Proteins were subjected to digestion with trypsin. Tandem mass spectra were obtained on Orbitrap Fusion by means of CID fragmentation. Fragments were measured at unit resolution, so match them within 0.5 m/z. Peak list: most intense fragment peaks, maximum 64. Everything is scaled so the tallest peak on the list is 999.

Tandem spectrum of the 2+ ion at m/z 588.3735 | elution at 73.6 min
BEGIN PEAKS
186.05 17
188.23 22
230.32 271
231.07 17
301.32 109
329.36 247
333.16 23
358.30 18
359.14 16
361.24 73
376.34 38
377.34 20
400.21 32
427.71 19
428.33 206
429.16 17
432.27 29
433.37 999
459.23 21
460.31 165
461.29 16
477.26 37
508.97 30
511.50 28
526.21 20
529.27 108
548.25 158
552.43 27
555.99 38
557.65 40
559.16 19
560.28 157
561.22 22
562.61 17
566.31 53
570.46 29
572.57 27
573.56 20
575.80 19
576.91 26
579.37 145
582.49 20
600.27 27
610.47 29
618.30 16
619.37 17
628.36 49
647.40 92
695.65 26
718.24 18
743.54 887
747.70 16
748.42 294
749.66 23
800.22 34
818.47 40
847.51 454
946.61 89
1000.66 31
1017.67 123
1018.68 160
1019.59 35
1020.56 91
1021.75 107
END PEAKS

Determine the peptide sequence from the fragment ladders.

The uncharged mass of the precursor at m/z 588.3735 (2+) is 1174.732 Da.

Reading the y ions from the C-terminus, with water plus a proton (19.018) as the start:
y1 376.34: +357.32 = K(+229.16)
y2 433.37: +57.03 = G
y3 548.25: +114.88 = D
y4 647.40: +99.15 = V
y5 748.42: +101.02 = T
y6 847.51: +99.09 = V
The last y ion falls 328.23 short of MH+, which corresponds to V with the terminal +229.16

Series: b; read from: N-terminus; start: a proton (1.007):
b1 329.36: +328.35 = V with the terminal +229.16
b2 428.33: +98.97 = V
b3 529.27: +100.94 = T
b4 628.36: +99.09 = V
b5 743.54: +115.18 = D
Gap from the last b ion to MH+ - H2O: 414.19 = possibly G + K(+229.16)

The match is the peptide [TMT6plex]-VVTVDGK[TMT6plex]. Its calculated mass is 1174.733 Da.

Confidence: 99%
Ion assignments: [(433.37, "y2"), (743.54, "b5"), (847.51, "y6"), (748.42, "y5"), (329.36, "b1"), (428.33, "b2"), (548.25, "y3"), (579.37, "parent-H2O++"), (301.32, "a1"), (529.27, "b3"), (647.40, "y4"), (628.36, "b4"), (376.34, "y1"), (400.21, "a2"), (610.47, "b4-H2O"), (511.50, "b3-H2O"), (429.16, "b2 isotope")]